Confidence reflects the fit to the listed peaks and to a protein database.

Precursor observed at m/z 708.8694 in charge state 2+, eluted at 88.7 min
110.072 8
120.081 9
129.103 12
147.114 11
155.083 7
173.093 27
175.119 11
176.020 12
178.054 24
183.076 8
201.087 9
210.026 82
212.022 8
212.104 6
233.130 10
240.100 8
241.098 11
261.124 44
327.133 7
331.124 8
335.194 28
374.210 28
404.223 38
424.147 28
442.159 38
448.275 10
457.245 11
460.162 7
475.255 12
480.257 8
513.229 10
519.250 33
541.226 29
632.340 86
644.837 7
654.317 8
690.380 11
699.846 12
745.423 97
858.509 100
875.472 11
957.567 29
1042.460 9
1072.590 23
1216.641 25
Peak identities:
m/z 175.119: y1
m/z 404.223: y4
m/z 519.250: y5
m/z 632.340: y6
m/z 745.423: y7
m/z 858.509: y8
m/z 957.567: y9
m/z 1072.590: y10
m/z 1216.641: y12
m/z 201.087: b2
m/z 460.162: b5
m/z 183.076: b2-H2O
m/z 240.100: b3-H2O
m/z 327.133: b4-H2O
m/z 442.159: b5-H2O
m/z 541.226: b6-H2O
m/z 654.317: b7-H2O
m/z 173.093: a2
m/z 331.124: int(AGSD)
Putative peptide: EAGSDVLIIDTAGR (confidence 99%)
Formula: C59H101N17O23; Mass error: -1.0 ppm; Bonds covered: 9 of 13

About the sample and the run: Protein digestion was performed with trypsin. Instrument for these spectra: Q Exactive.